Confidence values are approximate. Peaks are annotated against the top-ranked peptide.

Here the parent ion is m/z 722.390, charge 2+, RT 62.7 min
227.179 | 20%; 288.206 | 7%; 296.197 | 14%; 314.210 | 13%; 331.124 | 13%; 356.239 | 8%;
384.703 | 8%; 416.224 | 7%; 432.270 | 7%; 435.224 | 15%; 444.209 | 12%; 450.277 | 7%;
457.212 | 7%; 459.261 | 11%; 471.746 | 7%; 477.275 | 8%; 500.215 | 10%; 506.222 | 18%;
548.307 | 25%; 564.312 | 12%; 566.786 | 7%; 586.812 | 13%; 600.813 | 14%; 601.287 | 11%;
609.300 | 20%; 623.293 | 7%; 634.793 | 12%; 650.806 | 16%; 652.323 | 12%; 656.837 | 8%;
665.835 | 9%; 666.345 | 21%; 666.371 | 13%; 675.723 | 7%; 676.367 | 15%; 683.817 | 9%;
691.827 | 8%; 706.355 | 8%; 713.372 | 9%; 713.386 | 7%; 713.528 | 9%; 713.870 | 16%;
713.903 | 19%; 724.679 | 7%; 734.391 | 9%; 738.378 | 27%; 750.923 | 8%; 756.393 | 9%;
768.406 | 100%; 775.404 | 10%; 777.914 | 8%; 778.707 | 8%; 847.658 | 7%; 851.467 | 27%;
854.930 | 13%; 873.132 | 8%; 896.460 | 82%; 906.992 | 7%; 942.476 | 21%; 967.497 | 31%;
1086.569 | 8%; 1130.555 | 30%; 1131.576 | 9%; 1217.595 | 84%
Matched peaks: [(288.21, "y2 +LR"), (564.31, "y4 +M(diox)L"), (768.41, "y6 +GF"), (384.70, "y6^2+"), (896.46, "y7 +Q"), (967.50, "y8 +A"), (1130.56, "y9 +Y"), (1217.60, "y10 +S"), (609.30, "y10^2+"), (665.84, "y11^2+ +I"), (227.18, "b2 +II"), (314.21, "b3 +S"), (477.28, "b4 +Y"), (548.31, "b5 +A"), (676.37, "b6 +Q"), (656.84, "y11-H2O^2+"), (296.20, "b3-H2O"), (459.26, "b4-H2O"), (713.39, "parent-H2O^2+"), (713.87, "parent-NH3^2+"), (435.22, "int. ISYA")]
Hits:
1) IISYAQGFM(diox)LLR: highly likely, 85%
2) something unlisted: less likely, 15%
Mods: dioxidation on M9 | Chemical formula: C66H106N16O18S | Cleavages seen: 8 of 11 | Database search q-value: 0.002 | Precursor neutral mass: 1442.765 Da | Order not shown by the fragments: G7-F8, M9-L10, L11-R12

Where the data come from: The sample under study is from Bos taurus. Recorded for this sample: material: feces; setting: rewilded free-ranging herd, forest and coastal foraging; extract: microbial cell protein, in-gel tryptic digest. Peptides were produced with trypsin as the protease. Acquisition was done on timsTOF Pro.